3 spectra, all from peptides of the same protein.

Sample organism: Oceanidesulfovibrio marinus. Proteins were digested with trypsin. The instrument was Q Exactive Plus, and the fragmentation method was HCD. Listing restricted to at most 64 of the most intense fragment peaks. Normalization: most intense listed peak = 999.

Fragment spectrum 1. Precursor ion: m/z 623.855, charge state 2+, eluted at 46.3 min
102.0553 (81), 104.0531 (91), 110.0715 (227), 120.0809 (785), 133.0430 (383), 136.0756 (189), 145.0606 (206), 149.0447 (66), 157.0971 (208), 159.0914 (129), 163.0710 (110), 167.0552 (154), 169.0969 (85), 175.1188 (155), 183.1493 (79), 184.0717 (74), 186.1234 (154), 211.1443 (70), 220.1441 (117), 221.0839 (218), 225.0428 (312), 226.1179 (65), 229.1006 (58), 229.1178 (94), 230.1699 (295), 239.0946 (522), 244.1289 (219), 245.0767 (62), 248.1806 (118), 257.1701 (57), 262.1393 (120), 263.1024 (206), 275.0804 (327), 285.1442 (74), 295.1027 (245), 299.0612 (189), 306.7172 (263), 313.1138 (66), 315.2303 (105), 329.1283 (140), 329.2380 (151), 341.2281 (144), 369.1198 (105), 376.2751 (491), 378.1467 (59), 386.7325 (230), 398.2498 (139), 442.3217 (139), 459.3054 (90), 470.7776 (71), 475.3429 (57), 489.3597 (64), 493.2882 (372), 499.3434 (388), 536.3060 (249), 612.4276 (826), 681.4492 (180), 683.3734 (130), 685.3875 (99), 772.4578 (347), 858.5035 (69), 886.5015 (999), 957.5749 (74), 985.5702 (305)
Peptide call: (+229.16)-VIGLC(+57.02)NVVGS 99%
Fragment assignments:
m/z 133.0430: imm. C(cam)
m/z 145.0606: y2-H2O
m/z 163.0710: y2
m/z 230.1699: cleaved tag
m/z 244.1289: y3-H2O
m/z 262.1393: y3
m/z 329.2380: b1
m/z 442.3217: b2
m/z 499.3434: b3
m/z 612.4276: b4
m/z 772.4578: b5
m/z 858.5035: a6
m/z 886.5015: b6
m/z 957.5749: a7
m/z 985.5702: b7

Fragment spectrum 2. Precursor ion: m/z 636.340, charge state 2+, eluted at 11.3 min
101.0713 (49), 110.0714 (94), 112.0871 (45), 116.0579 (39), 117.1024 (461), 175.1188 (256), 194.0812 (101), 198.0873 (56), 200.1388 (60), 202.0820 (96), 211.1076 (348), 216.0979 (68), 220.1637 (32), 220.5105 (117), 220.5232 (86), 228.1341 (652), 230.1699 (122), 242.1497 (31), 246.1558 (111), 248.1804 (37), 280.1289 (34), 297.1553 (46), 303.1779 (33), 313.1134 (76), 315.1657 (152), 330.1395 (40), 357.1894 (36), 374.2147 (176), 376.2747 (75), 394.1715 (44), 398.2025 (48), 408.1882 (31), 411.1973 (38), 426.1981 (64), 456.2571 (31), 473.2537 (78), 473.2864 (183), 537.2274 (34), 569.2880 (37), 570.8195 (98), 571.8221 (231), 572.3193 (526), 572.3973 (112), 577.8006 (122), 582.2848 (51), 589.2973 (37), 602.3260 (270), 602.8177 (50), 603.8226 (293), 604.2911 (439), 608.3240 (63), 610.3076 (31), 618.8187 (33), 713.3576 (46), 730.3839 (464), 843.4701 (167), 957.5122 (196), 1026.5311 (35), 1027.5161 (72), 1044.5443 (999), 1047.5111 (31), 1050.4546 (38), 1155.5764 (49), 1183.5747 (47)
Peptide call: VQSNLQEVQAR 99%
Fragment assignments:
m/z 101.0713: imm. Q
m/z 112.0871: imm. R-NH3
m/z 175.1188: y1
m/z 198.0873: internal QS-H2O
m/z 200.1388: a2
m/z 202.0820: internal SN
m/z 211.1076: b2-NH3
m/z 216.0979: internal QS
m/z 228.1341: b2
m/z 242.1497: internal LQ
m/z 246.1558: y2
m/z 297.1553: b3-H2O
m/z 315.1657: b3
m/z 330.1395: internal QSN
m/z 357.1894: y3-NH3
m/z 374.2147: y3
m/z 411.1973: b4-H2O
m/z 456.2571: y4-NH3
m/z 473.2864: y4
m/z 577.8006: y10-H2O++
m/z 602.3260: y5
m/z 713.3576: y6-NH3
m/z 730.3839: y6
m/z 843.4701: y7
m/z 957.5122: y8
m/z 1026.5311: b9
m/z 1027.5161: y9-NH3
m/z 1044.5443: y9
m/z 1155.5764: y10-NH3

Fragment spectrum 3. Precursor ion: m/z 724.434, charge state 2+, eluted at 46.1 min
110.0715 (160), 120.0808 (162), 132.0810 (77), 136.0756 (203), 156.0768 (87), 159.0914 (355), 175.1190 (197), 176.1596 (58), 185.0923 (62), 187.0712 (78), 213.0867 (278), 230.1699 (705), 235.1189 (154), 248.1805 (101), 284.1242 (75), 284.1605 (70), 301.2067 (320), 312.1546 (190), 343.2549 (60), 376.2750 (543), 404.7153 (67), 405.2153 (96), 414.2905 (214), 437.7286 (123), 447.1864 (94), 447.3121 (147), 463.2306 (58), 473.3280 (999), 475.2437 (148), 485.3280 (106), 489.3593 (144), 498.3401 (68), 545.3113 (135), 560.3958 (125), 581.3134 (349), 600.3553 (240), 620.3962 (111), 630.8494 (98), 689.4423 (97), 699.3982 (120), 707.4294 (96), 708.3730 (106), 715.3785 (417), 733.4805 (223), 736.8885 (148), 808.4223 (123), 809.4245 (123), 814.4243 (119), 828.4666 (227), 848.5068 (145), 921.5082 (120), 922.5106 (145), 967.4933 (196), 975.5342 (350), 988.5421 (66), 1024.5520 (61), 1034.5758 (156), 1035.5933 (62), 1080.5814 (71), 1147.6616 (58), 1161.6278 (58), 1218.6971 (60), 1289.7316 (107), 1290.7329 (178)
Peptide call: (+229.16)-ALADDLFPK(+229.16) 99%
Fragment assignments:
m/z 120.0808: imm. F
m/z 230.1699: cleaved tag
m/z 301.2067: b1
m/z 376.2750: y1
m/z 414.2905: b2
m/z 473.3280: y2
m/z 485.3280: b3
m/z 600.3553: b4
m/z 620.3962: y3
m/z 715.3785: b5
m/z 733.4805: y4
m/z 828.4666: b6
m/z 848.5068: y5
m/z 975.5342: b7
m/z 1034.5758: y7
m/z 1147.6616: y8

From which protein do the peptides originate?
Glutamine--fructose-6-phosphate aminotransferase [isomerizing] (glmS, A0ABX6NHY8).

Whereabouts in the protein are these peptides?
VIGLCNVVGS (378-387), ALADDLFPK (530-538), VQSNLQEVQAR (539-549).

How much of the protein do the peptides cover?
30 of 615 residues; coverage 5%.